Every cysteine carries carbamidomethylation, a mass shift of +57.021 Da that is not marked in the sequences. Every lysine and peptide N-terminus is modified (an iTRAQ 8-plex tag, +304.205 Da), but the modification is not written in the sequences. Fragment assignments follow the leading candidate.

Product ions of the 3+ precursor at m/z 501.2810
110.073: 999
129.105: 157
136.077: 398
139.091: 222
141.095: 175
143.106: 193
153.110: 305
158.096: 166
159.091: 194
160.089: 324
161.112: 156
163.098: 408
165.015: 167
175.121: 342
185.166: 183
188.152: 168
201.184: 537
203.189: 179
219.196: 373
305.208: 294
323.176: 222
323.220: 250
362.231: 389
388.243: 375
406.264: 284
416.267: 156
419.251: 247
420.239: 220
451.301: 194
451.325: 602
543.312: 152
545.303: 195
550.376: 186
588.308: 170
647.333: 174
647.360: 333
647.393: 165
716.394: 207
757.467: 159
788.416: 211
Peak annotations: 110.073 -> imm. H | 175.121 -> y1 | 406.264 -> b1 | 545.303 -> y4 | 158.096 -> y1-NH3 | 757.467 -> y6 | 543.312 -> b2
First choice: THMALVQLER
Estimated confidence: 0.98
Runners-up: nothing close
Modifications: only the fixed ones
Mass error: -11.8 ppm
Explained intensity: 21%
Source protein: protein acetyllysine N-acetyltransferase (SIRT6, A0ABI8AQM2)
Position in protein: 94-103
Species: Felis catus

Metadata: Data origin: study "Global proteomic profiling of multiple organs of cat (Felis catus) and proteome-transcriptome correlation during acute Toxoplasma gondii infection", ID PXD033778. The sample was taken from Felis catus. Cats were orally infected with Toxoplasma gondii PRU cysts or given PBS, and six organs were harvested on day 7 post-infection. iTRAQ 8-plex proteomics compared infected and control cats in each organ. Sample details: time: 7 days post-infection. Enzyme: trypsin. MS used: TripleTOF 5600.